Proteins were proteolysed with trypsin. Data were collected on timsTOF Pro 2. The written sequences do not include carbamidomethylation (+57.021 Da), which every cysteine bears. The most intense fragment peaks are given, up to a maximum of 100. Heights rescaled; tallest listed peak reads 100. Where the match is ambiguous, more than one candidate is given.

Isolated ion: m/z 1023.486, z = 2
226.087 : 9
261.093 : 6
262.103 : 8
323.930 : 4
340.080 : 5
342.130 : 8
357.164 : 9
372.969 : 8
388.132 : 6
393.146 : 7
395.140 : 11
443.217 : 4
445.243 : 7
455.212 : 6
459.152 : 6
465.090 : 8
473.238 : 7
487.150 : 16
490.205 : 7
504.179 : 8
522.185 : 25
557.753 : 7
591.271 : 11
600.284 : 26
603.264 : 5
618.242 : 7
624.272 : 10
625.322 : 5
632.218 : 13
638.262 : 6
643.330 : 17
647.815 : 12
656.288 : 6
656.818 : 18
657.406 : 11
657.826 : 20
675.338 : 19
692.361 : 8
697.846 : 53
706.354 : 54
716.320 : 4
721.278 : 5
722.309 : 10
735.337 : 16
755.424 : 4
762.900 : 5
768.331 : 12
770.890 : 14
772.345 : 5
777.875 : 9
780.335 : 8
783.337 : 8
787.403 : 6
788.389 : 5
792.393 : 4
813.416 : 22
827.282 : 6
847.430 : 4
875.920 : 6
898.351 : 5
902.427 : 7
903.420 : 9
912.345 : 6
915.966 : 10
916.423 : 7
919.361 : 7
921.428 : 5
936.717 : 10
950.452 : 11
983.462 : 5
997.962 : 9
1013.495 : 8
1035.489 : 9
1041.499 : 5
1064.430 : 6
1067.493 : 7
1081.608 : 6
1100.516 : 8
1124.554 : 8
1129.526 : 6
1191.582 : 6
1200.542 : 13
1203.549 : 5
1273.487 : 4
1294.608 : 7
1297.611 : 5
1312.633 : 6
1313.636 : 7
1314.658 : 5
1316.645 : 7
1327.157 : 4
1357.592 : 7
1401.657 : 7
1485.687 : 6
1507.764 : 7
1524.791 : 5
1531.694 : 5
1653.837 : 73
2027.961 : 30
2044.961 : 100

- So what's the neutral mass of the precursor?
  That works out to 2044.957 Da: (m/z − 1.00728) × 2.

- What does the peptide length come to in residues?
  The peptide has 18 residues.

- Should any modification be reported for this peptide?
  No, none to report.

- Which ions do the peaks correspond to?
  y2: 262.103
y3: 393.146
y4: 522.185
y7: 847.430
y16(2+): 902.427
b7: 787.403
b9: 1013.495
b11(2+): 600.284
b12: 1312.633
b12(2+): 656.818
b13(2+): 706.354
b14: 1524.791
b14(2+): 762.900
b15: 1653.837
y4-18: 504.179
y5-17: 618.242
y6-18: 716.320
y13-17: 1485.687
y14-18(2+): 792.393
y17-18(2+): 950.452
b11-18(2+): 591.271
b12-18: 1294.608
b12-18(2+): 647.815
b13-17(2+): 697.846
b14-17: 1507.764
internal PED: 342.130
internal PEDAIV: 625.322
b12 isotope: 1313.636

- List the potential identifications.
  QNTTVDKPEDAIVIEMNE
Reliability: 0.99

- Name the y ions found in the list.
  y2, y3, y4, y7 and y16.